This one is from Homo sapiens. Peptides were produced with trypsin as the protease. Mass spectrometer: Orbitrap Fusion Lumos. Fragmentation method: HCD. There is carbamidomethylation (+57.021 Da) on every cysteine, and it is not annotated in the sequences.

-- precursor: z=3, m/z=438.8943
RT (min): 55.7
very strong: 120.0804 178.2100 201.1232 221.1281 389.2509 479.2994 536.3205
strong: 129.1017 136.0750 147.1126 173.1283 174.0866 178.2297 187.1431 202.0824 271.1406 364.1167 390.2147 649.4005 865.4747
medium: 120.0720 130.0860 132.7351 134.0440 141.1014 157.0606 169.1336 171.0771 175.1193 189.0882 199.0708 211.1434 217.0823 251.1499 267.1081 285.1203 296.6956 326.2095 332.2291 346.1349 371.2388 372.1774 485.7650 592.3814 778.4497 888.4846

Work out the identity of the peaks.
  147.1126 y1
  389.2509 y2
  536.3205 y3
  649.4005 y4
  778.4497 y5
  865.4747 y6
  202.0824 b2
  129.1017 y1-H2O
  130.0860 y1-NH3
  371.2388 y2-H2O
  285.1203 b3-H2O
  174.0866 a2
  120.0804 immonium F

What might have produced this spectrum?
NSTFSEIFK[+114.0429]K
Match confidence: 99%
Also possible: nothing close

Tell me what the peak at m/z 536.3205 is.
Ion y3 is the peak at m/z 536.3205: the last 3 residues (FKK), charge 1+.

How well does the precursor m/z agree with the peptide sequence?
We calculate m/z 438.8945, so the error is -0.4 ppm.

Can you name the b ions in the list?
b2.